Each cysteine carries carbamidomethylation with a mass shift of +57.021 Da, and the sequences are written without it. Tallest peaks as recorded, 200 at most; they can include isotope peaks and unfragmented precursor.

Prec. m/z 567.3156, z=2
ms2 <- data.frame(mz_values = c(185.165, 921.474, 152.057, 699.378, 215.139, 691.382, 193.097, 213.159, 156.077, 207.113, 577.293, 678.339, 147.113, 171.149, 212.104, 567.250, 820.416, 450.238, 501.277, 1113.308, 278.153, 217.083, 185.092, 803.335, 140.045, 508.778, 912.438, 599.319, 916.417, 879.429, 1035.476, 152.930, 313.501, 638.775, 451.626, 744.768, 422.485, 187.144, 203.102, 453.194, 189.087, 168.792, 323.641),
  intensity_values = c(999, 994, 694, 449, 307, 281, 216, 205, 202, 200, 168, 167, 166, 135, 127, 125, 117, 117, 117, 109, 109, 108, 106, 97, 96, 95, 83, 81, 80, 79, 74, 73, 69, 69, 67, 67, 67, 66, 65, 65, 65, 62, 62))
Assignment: VLTELQTAMK [confident]
Molecular formula: C49H88N12O16S
Bond coverage: 6 of 9
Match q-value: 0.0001
From protein: Rho-GAP domain-containing protein (srgp-1, Q19370)
Location: 188-197
Annotation: y1 at 147.11 | a2 at 185.17 | LT-CO internal at 187.14 | b2 at 213.16 | LT internal at 215.14 | y2 at 278.15 | y4 at 450.24 | y9-H2O 2+ at 508.78 | y6 at 691.38 | y7 at 820.42 | y8 at 921.47

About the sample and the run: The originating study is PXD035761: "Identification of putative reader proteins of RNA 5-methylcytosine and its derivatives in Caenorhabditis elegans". The sample was sourced from Caenorhabditis elegans. Sample conditions: material: whole worm lysate, RNA bait pulldown; time: gravid adult; medium: NGM plates with E. coli HB101. The protease used was trypsin. The instrument was Q Exactive. The peak lists were processed by MaxQuant, which moves fragments of known charge to their 1+ m/z.